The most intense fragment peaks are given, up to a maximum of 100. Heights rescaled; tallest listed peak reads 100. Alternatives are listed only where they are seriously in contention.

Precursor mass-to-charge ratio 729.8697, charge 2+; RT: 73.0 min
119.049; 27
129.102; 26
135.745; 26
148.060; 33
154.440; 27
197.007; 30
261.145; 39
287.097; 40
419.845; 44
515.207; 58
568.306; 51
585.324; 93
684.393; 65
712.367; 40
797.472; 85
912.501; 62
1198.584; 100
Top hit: VKDEIVLDGNDIE
Confidence: very strong
Molecular formula: C62H103N15O25
Theoretical neutral mass: 1457.7250 Da
Mass error: -0.1 ppm
Share of listed intensity explained: 67%
Bonds covered: 6 of 12
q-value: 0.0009
Specificity: one end was not made by the enzyme
Residues the ladder does not order: V1-I5, G9-D11
Peak assignments: y(1) (148.060), y(2) (261.145), int(DGN) (287.097), b(5)-17 (568.306), b(5) (585.324), b(6) (684.393), b(7) (797.472), b(8) (912.501), b(11) (1198.584)

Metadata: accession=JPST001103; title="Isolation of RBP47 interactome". Organism: Arabidopsis thaliana. The study asks whether the stress granule protein TSN acts as a scaffold for stress granule composition in Arabidopsis. GFP-RBP47 protein complexes were immunoprecipitated from leaves of wild-type and tsn1 tsn2 double knockout plants under normal (23°C) or heat stress (39°C, 60 min) conditions. Free-GFP plants were the control, with two biological replicates. Proteins were digested with trypsin. Acquisition was done on LTQ Orbitrap.